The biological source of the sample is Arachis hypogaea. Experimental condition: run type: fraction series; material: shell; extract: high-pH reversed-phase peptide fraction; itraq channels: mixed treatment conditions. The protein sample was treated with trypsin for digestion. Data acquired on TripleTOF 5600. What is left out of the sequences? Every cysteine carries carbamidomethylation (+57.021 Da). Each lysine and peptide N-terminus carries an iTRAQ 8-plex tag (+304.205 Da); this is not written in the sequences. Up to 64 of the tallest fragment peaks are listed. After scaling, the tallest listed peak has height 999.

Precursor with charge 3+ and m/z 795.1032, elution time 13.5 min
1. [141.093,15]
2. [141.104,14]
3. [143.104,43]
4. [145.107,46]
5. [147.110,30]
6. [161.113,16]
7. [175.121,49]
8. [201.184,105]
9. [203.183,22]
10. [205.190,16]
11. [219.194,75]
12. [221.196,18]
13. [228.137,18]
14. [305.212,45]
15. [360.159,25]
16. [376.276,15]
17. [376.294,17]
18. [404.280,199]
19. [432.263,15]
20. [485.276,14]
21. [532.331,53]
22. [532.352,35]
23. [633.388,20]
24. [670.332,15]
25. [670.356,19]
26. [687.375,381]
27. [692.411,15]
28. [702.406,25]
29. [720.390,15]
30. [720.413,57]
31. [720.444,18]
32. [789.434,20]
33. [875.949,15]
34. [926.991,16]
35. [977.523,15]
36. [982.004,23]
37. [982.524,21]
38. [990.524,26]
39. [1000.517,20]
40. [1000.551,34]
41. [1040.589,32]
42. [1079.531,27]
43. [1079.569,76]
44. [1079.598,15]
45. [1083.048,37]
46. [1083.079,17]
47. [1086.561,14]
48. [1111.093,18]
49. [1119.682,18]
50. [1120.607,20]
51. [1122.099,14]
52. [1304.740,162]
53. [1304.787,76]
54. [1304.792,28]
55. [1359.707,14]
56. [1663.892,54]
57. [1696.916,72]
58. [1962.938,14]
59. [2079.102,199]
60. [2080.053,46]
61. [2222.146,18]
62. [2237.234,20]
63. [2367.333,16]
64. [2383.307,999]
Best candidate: VQTSPFDGQKPGTSGLR
Match confidence: 0.99
Mods: only the fixed ones
Elemental formula: C90[13C]14H171N29[15N]2O32
Calculated monoisotopic mass: 2382.3117 Da
Bonds covered: 9 of 16
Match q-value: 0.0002
Taxon: Arachis hypogaea
Explained peaks:
1. [141.093,15] "n/a"
2. [141.104,14] "n/a"
3. [143.104,43] "n/a"
4. [145.107,46] "n/a"
5. [147.110,30] "n/a"
6. [161.113,16] "n/a"
7. [175.121,49] "y1"
8. [201.184,105] "n/a"
9. [203.183,22] "n/a"
10. [205.190,16] "n/a"
11. [219.194,75] "n/a"
12. [221.196,18] "n/a"
13. [228.137,18] "n/a"
14. [305.212,45] "cleaved tag"
15. [360.159,25] "n/a"
16. [376.276,15] "n/a"
17. [376.294,17] "n/a"
18. [404.280,199] "b1"
19. [432.263,15] "y4"
20. [485.276,14] "n/a"
21. [532.331,53] "b2"
22. [532.352,35] "n/a"
23. [633.388,20] "b3"
24. [670.332,15] "n/a"
25. [670.356,19] "y7-NH3"
26. [687.375,381] "y7"
27. [692.411,15] "n/a"
28. [702.406,25] "b4-H2O"
29. [720.390,15] "n/a"
30. [720.413,57] "b4"
31. [720.444,18] "n/a"
32. [789.434,20] "parent-NH3 3+"
33. [875.949,15] "n/a"
34. [926.991,16] "n/a"
35. [977.523,15] "n/a"
36. [982.004,23] "y16-NH3 2+"
37. [982.524,21] "n/a"
38. [990.524,26] "y16 2+"
39. [1000.517,20] "n/a"
40. [1000.551,34] "n/a"
41. [1040.589,32] "n/a"
42. [1079.531,27] "n/a"
43. [1079.569,76] "b7"
44. [1079.598,15] "n/a"
45. [1083.048,37] "n/a"
46. [1083.079,17] "n/a"
47. [1086.561,14] "n/a"
48. [1111.093,18] "n/a"
49. [1119.682,18] "y8"
50. [1120.607,20] "n/a"
51. [1122.099,14] "n/a"
52. [1304.740,162] "y10"
53. [1304.787,76] "n/a"
54. [1304.792,28] "n/a"
55. [1359.707,14] "n/a"
56. [1663.892,54] "y13"
57. [1696.916,72] "b10"
58. [1962.938,14] "n/a"
59. [2079.102,199] "b15-NH3"
60. [2080.053,46] "n/a"
61. [2222.146,18] "n/a"
62. [2237.234,20] "n/a"
63. [2367.333,16] "n/a"
64. [2383.307,999] "parent"